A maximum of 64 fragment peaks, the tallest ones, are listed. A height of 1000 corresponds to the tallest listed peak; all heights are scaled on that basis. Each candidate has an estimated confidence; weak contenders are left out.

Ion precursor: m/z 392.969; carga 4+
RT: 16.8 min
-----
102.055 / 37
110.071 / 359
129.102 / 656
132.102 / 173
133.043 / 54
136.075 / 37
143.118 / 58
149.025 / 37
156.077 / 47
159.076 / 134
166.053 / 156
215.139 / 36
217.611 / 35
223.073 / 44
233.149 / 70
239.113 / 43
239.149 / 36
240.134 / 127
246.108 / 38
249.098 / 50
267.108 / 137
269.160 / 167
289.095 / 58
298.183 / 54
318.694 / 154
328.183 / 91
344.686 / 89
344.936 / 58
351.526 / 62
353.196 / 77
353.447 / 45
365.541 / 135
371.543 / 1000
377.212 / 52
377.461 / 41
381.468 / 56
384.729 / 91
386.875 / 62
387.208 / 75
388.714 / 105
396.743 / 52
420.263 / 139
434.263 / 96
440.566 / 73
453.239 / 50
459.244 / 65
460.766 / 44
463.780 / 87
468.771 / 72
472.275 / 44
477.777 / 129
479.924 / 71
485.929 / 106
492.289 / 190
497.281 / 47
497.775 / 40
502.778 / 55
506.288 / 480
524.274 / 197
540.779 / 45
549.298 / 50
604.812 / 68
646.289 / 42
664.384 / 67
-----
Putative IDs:
#1 HEKGLVKGAC(cam)QKTL (99%)
Molecular formula: C67H117N21O20S
Theoretical neutral mass: 1567.8504 Da
Cleavages seen: 9 of 13
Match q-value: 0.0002
Species: Homo sapiens
Precursor neutral mass: 1567.847 Da
Peak identities:
132.102: y1
233.149: y2
453.239: y8^2
502.778: y9^2
267.108: b2
664.384: b6
396.743: b7^2
460.766: b9^2
540.779: b10^2
604.812: b11^2
479.924: b13^3
215.139: y2-H2O
472.275: y4-NH3
249.098: b2-H2O
217.611: b4-H2O^2
239.113: a2
388.714: precursor-NH3^4
289.095: internal GAC(cam)
102.055: Imm-E
110.071: Imm-H
133.043: Imm-C(cam)

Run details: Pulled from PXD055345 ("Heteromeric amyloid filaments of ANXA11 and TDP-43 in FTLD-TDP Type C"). The sample material stems from Homo sapiens. Sample details: material: prefrontal cortex, sarkosyl-insoluble filament extract; clinical group: FTLD-TDP type C; extract: sarkosyl-insoluble, chymotrypsin digest; fraction: 2. Enzymatic digestion was performed using chymotrypsin. Peptides were fragmented with HCD and the spectra were recorded on Q Exactive Plus.